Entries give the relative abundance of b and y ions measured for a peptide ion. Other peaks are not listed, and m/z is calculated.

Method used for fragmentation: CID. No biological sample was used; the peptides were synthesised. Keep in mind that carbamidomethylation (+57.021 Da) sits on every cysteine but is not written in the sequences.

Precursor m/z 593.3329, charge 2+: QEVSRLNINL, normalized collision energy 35
246.14	52	y2
258.11	12	b2
300.66	1	b5^2
357.18	11	b3
357.20	11	b6^2
359.23	16	y3
414.22	4	b7^2
415.25	1	y7^2
444.21	3	b4
464.78	6	y8^2
470.76	21	b8^2
473.27	14	y4
527.79	100	b9^2
586.36	14	y5
600.31	4	b5
713.39	18	b6
742.46	8	y6
827.44	17	b7
829.49	27	y7
928.56	26	y8
940.52	51	b8
1054.56	2	b9
1057.60	1	y9

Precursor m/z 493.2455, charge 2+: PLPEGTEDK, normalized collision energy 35
147.11	5	y1
211.14	21	b2
262.14	6	y2
275.13	3	y5^2
308.20	20	b3
388.18	20	y7^2
391.18	4	y3
437.24	10	b4
549.25	3	y5
595.31	6	b6
678.29	25	y6
724.35	11	b7
775.35	100	y7
839.38	12	b8
888.43	7	y8

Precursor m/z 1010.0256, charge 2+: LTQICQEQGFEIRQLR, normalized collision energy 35
288.20	2	y2
343.20	6	b3
416.26	16	y3
456.28	4	b4
572.36	3	y4
573.82	14	y9^2
616.31	4	b5
638.34	4	y10^2
685.45	64	y5
702.37	9	y11^2
744.37	7	b6
782.39	10	y12^2
802.40	2	b13^2
814.49	4	y6
838.93	21	y13^2
866.43	4	b14^2
873.41	11	b7
902.96	22	y14^2
953.48	8	y15^2
961.56	10	y7
1001.47	100	b8
1018.58	7	y8
1058.49	2	b9
1146.64	38	y9
1205.56	3	b10
1275.68	3	y10
1334.60	8	b11
1403.74	3	y11
1447.69	3	b12
1563.77	4	y12
1603.79	21	b13
1676.85	1	y13
1731.85	10	b14
1844.93	34	b15

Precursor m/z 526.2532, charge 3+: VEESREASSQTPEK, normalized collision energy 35
187.11	1	y3^2
229.12	12	b2
276.16	1	y2
301.15	1	b5^2
301.66	1	y5^2
345.18	1	y6^2
358.16	1	b3
365.67	1	b6^2
373.21	2	y3
388.69	1	y7^2
401.19	5	b7^2
424.21	1	y8^2
444.71	2	b8^2
445.19	1	b4
474.26	2	y4
488.22	1	b9^2
488.73	1	y9^2
552.25	1	b10^2
566.78	1	y10^2
601.29	1	b5
602.31	3	y5
602.78	3	b11^2
610.30	10	y11^2
651.30	1	b12^2
674.82	100	y12^2
689.35	4	y6
715.82	1	b13^2
730.34	7	b6
739.34	26	y13^2
776.38	7	y7
801.37	1	b7
847.42	1	y8
888.41	1	b8
975.44	1	b9
976.46	1	y9
1103.50	1	b10
1204.54	1	b11
1219.59	1	y11

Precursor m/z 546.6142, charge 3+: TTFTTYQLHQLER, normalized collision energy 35
175.12	17	y1
203.10	51	b2
209.13	1	y3^2
273.16	1	y4^2
304.16	2	y2
341.69	4	y5^2
350.17	4	b3
398.23	6	y6^2
417.25	3	y3
451.22	7	b4
462.26	6	y7^2
545.30	1	y4
547.27	1	b9^2
552.27	2	b5
594.31	56	y9^2
611.30	1	b10^2
644.84	100	y10^2
667.84	1	b11^2
682.36	7	y5
732.36	2	b12^2
768.89	18	y12^2
795.45	6	y6
843.39	1	b7
923.51	1	y7
956.47	1	b8
1086.57	1	y8
1093.53	1	b9
1187.62	1	y9

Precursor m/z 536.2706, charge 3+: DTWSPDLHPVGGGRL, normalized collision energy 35
173.12	1	y3^2
201.63	7	y4^2
217.08	10	b2
230.14	1	y5^2
288.20	2	y2
328.20	5	y7^2
345.22	1	y3
396.73	4	y8^2
402.25	2	y4
403.16	9	b3
453.27	23	y9^2
490.19	20	b4
510.78	8	y10^2
558.34	3	y6
559.31	78	y11^2
574.77	1	b10^2
587.25	2	b5
602.83	100	y12^2
603.28	78	b11^2
631.79	2	b12^2
655.39	10	y7
660.30	5	b13^2
695.86	79	y13^2
702.27	8	b6
738.35	29	b14^2
746.39	3	y14^2
792.45	1	y8
815.36	1	b7
905.53	1	y9
952.42	1	b8
1020.56	1	y10
1049.47	1	b9
1117.61	1	y11

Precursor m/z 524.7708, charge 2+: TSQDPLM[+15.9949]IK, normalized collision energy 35
147.11	1	y1
189.09	9	b2
260.20	14	y2
309.19	7	y5^2
317.15	3	b3
366.70	1	y6^2
407.23	9	y3
430.73	100	y7^2
432.17	38	b4
474.25	19	y8^2
520.32	1	y4
529.23	1	b5
617.37	81	y5
642.31	5	b6
732.40	69	y6
789.34	11	b7
860.45	42	y7
902.43	10	b8
947.49	2	y8

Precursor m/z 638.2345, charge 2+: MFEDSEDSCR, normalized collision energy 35
279.12	30	b2
333.63	1	y5^2
335.15	6	y2
377.15	1	y6^2
408.16	18	b3
422.18	20	y3
434.66	1	y7^2
499.18	5	y8^2
523.19	17	b4
537.21	29	y4
572.71	19	y9^2
610.22	25	b5
666.25	23	y5
739.26	9	b6
753.28	37	y6
854.29	9	b7
868.31	62	y7
941.32	2	b8
997.35	100	y8
1101.35	3	b9
1144.42	13	y9

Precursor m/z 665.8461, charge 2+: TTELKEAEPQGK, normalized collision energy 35
203.10	3	b2
204.13	7	y2
315.17	5	y6^2
332.15	22	b3
332.19	22	y3
387.21	1	b7^2
429.25	100	y4
443.74	7	y8^2
445.23	18	b4
500.25	24	b9^2
500.28	24	y9^2
558.29	23	y5
564.28	4	b10^2
564.80	25	y10^2
573.32	7	b5
592.79	5	b11^2
615.32	16	y11^2
629.33	47	y6
702.37	22	b6
758.37	93	y7
773.40	24	b7
886.46	65	y8
902.45	87	b8
999.50	39	b9
999.55	39	y9
1127.56	19	b10
1128.59	19	y10
1184.58	8	b11
1229.64	1	y11

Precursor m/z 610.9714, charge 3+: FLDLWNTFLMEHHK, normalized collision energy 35
261.16	5	b2
284.17	1	y2
341.16	1	y5^2
376.19	3	b3
397.70	1	y6^2
421.23	1	y3
471.24	1	y7^2
489.27	2	b4
521.76	1	y8^2
550.27	1	y4
578.78	3	y9^2
671.82	12	y10^2
675.35	1	b5
681.31	1	y5
728.36	9	y11^2
774.37	1	b12^2
785.88	100	y12^2
794.40	1	y6
842.42	7	y13^2
842.90	7	b13^2
890.44	1	b7
941.47	1	y7
1037.51	1	b8
1042.51	1	y8
1150.59	1	b9
1156.56	1	y9
1410.68	1	b11

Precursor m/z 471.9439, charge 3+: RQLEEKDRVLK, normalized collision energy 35
147.11	5	y1
180.14	1	y3^2
258.19	14	y4^2
260.20	2	y2
285.17	2	b2
315.70	3	y5^2
328.67	2	b5^2
359.27	2	y3
379.75	9	y6^2
392.72	2	b6^2
398.25	11	b3
444.27	51	y7^2
450.23	23	b7^2
515.37	9	y4
527.29	48	b4
528.28	17	b8^2
577.82	9	b9^2
629.36	3	y10^2
630.39	14	y5
634.36	100	b10^2
656.34	19	b5
758.49	1	y6
784.43	1	b6
887.53	1	y7
899.46	3	b7
1016.57	1	y8
1055.56	1	b8
1129.66	1	y9